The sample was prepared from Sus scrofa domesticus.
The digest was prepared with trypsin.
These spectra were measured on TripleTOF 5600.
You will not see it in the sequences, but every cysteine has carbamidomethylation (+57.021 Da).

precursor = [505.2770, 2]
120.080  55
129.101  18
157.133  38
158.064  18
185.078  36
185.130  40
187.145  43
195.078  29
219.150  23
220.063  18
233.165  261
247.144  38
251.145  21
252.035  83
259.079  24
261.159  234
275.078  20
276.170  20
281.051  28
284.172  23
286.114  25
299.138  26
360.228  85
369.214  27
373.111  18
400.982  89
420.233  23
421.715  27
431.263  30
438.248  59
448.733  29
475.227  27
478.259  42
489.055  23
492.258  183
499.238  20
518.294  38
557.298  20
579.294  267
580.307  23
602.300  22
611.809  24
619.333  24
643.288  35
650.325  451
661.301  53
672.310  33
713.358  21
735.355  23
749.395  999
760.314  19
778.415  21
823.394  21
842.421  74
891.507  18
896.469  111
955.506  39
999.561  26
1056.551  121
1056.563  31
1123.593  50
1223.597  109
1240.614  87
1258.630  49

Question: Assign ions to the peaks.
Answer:
492.258	y4
579.294	y5 +S
650.325	y6 +A
749.395	y7 +V
896.469	y8 +F
448.733	y8^2+
261.159	b2 +IF
360.228	b3 +V
431.263	b4 +A
518.294	b5 +S
778.415	b7 +PY
475.227	y4-NH3
233.165	a2
219.150	int. FV-CO
247.144	int. FV
120.080	immonium F

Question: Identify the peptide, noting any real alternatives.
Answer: IFVASPYGR
Certainty: 0.99